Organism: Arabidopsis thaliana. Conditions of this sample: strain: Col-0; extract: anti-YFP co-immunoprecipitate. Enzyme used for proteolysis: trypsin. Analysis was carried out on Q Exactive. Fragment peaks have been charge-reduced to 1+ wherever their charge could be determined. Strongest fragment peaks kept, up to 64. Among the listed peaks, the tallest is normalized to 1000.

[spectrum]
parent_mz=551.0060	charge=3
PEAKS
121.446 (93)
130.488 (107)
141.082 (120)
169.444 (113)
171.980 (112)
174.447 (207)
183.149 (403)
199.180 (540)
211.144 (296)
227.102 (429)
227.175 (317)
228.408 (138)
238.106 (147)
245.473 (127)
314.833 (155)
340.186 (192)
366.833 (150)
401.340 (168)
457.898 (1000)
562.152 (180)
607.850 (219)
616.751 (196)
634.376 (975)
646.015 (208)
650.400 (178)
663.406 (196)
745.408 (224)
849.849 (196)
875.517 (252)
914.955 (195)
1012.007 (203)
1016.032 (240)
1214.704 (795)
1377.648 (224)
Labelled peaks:
634.376  y6
875.517  y8 +LQ
1214.704  y11 +PEL
607.850  y11++
227.175  b2 +LL
663.406  b6
745.408  y7-NH3
199.180  a2
340.186  internal LPE
Likeliest peptide: LLPLPELLQSISSIK
ID confidence: 90%
Runners-up: nothing close
PTMs: none; Molecular formula: C77H135N17O22; Theoretical neutral mass: 1649.9968 Da; Cleavages seen: 5 of 14; Measured neutral mass: 1649.996 Da; Order taken from the database: P3-L4, P5-E6, L8-Q9, S10-K15